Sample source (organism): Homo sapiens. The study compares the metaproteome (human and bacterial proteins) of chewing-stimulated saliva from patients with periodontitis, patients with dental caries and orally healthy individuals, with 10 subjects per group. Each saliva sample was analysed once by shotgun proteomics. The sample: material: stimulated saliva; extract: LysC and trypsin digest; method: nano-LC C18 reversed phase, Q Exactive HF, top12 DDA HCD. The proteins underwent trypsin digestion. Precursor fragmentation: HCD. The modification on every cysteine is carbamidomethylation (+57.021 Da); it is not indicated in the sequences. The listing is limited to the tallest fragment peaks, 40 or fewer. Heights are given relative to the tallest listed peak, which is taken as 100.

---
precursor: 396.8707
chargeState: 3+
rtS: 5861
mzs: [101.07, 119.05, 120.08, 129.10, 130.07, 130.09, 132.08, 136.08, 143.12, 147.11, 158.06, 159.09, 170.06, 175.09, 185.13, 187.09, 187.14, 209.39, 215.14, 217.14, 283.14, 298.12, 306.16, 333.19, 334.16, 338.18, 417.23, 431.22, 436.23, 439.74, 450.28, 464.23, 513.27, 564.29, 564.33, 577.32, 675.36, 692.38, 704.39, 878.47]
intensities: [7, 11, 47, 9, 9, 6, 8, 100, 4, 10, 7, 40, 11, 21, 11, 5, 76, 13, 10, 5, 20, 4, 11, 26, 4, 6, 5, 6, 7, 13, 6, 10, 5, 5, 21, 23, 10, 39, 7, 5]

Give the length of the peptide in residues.
It has 8 residues.

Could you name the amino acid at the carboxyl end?
Residue: lysine (K).

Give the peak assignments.
147.11	y1
450.28	y3
564.33	y4
692.38	y5
878.47	y6
439.74	y6++
513.27	y7++
129.10	y1-H2O
130.09	y1-NH3
675.36	y5-NH3
338.18	y5-NH3++
431.22	y6-NH3++
283.14	a2
306.16	internal FW-CO
334.16	internal FW
101.07	imm. Q
120.08	imm. F
136.08	imm. Y
159.09	imm. W

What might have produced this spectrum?
- YFWQNFRK | confident

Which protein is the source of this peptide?
SAM and SH3 domain-containing protein 1 (SASH1, O94885), residues 153 to 160.